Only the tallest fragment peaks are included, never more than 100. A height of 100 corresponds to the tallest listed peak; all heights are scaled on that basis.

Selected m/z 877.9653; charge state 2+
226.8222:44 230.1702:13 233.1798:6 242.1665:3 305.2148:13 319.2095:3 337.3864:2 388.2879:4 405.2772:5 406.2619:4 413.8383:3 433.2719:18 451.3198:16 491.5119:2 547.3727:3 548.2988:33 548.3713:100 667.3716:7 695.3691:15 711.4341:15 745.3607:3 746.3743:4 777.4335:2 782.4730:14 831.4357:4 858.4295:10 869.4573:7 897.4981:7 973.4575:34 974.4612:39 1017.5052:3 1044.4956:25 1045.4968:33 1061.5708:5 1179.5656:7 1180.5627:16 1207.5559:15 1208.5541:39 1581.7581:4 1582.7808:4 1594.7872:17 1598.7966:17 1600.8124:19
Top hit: (+304.21)-QDFYDAYPK(+304.21)
Probability: 0.99
Other contenders: -
Chemical formula: C70[13C]14H121N13[15N]4O23; Theoretical neutral mass: 1753.9172 Da; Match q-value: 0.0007; From protein: Alkylphosphonate ABC transporter (B9G79_14220, A0A1Z3NAY7); Location: 233-241; Organism: Bdellovibrio bacteriovorus; Residues whose order the peaks leave open: none
Assigned peaks: 305.2148: cleaved tag, 405.2772: a1, 433.2719: b1, 451.3198: y1, 548.2988: b2, 548.3713: y2, 667.3716: a3, 695.3691: b3, 711.4341: y3, 782.4730: y4, 858.4295: b4, 869.4573: p-NH3++, 897.4981: y5, 973.4575: b5, 974.4612: b5 13C, 1044.4956: b6, 1179.5656: a7, 1207.5559: b7

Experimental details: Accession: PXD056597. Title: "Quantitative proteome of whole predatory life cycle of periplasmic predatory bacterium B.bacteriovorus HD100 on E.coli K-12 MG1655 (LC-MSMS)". The sample is from Bdellovibrio bacteriovorus HD100. Conditions of this sample: strain: HD100 and K-12 MG1655; material: cell pellet; genotype: wild type; medium: Ca/HEPES buffer. The protease used was trypsin. Instrument for these spectra: Orbitrap Fusion Lumos.